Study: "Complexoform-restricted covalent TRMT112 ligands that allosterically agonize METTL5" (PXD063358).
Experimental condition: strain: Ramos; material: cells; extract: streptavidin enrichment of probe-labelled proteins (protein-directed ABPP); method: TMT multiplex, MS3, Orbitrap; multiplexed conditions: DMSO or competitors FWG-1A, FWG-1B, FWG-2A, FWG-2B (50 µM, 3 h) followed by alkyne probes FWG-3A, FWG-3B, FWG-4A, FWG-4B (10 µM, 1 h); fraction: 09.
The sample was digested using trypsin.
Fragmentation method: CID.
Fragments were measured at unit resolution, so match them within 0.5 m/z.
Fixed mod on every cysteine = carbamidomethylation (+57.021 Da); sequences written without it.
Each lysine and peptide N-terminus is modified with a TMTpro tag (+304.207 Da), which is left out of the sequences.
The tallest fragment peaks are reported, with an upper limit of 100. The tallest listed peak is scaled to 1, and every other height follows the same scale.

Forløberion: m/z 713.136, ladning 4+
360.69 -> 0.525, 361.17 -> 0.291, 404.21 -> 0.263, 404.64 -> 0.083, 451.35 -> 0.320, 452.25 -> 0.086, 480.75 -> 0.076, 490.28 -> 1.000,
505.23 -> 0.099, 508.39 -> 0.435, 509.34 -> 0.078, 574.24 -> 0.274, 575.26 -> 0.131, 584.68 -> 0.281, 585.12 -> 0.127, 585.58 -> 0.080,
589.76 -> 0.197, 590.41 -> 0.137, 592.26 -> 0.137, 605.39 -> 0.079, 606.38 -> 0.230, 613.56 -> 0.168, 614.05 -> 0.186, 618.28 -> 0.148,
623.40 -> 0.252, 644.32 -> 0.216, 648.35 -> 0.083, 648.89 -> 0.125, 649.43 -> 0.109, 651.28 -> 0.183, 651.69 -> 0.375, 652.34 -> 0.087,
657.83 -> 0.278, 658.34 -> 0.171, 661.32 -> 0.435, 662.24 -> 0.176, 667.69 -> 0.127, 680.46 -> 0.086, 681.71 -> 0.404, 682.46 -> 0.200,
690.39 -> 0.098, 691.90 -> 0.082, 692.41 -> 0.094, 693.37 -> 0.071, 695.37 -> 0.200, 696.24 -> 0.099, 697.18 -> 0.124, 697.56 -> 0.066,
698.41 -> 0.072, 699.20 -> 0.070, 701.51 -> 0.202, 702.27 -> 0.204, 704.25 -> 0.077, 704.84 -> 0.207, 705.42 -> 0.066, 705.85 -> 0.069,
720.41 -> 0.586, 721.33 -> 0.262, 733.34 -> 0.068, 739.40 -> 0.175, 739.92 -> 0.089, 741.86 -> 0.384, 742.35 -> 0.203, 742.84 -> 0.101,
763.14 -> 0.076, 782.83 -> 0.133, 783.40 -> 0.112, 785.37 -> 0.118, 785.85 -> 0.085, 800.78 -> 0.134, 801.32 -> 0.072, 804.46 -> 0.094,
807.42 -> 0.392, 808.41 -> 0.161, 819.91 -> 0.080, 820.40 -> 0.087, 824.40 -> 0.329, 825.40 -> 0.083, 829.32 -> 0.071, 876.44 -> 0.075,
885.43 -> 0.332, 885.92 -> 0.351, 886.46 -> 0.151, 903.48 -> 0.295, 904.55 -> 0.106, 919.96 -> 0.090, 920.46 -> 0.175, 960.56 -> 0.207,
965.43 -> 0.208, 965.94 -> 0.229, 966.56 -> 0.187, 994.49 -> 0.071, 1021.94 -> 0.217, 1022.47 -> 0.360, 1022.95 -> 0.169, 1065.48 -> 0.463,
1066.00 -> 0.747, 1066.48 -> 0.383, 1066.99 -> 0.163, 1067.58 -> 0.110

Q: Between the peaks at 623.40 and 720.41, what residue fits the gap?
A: They sit 97.01 apart, and that matches proline (P) (residue mass 97.05).

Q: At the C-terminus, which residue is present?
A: Lysine (K).

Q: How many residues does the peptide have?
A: Number of residues: 18.

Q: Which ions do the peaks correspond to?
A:
360.69,y4^2
451.35,y1
452.25,y1 iso1
508.39,y2
509.34,y2 iso1
606.38,y3-NH3
623.40,y3
648.89,b6^2
692.41,b7^2
720.41,y4
721.33,y4 iso1
741.86,b8^2
785.37,b9^2
807.42,y5
808.41,y5 iso1
885.92,b11^2
1022.47,b13^2
1066.00,b14^2

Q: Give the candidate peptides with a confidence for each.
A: WKGDNSSVSSLCISPDGK
Probability correct: 0.99
Alternatives: none close

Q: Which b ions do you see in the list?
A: b6, b7, b8, b9, b11, b13 and b14.